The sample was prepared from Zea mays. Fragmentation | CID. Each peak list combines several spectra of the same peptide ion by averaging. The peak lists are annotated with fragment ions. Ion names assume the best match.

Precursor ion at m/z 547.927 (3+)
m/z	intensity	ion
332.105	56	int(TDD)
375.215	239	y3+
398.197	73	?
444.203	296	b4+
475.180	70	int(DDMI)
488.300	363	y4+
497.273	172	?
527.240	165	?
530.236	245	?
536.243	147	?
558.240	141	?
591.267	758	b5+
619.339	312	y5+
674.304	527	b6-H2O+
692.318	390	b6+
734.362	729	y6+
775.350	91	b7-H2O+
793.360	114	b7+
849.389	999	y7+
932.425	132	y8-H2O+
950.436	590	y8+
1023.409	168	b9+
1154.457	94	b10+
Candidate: KEADFTTDDMILDK [0.99]
PTMs: none | Chemical formula: C70H112N16O27S | Share of listed intensity explained: 86% | Order not fixed by the main ion series: K1-D4, L12-K14